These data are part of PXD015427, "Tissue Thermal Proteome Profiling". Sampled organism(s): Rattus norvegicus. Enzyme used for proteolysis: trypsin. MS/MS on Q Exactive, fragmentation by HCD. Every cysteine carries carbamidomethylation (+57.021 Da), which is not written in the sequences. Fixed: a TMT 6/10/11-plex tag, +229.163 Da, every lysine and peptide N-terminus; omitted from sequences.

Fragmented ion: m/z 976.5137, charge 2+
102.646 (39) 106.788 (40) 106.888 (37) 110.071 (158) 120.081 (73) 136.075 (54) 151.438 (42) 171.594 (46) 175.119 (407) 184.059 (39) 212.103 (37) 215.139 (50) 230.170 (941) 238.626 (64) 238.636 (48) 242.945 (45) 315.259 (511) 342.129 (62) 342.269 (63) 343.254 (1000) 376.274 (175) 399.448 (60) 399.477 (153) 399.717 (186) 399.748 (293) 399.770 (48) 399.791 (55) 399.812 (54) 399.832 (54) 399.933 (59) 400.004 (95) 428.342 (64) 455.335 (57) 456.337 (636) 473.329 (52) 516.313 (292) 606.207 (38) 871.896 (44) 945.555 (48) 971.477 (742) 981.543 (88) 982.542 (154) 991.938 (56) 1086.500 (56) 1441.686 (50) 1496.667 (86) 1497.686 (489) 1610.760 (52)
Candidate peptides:
1. IIPSPEDPNEDIVER, highly likely
Modified residues: only the fixed ones
Calculated mass: 1951.0101 Da
Share of listed intensity explained: 60%
Source protein: Joining chain of multimeric IgA and IgM (Jchain, G3V6G1)
Taxon: Rattus norvegicus
Precursor neutral mass: 1951.013 Da
Order not shown by the fragments: P3-E6, P8-D11, I12-E14
Ion assignments: 175.12 y1 +R; 516.31 y4 +IVE; 971.48 y8; 1086.50 y9 +D; 343.25 b1 +I; 456.34 b2 +I; 981.54 b7; 315.26 a1; 428.34 a2; 212.10 internal PN; 342.13 internal PED; 230.17 whole tag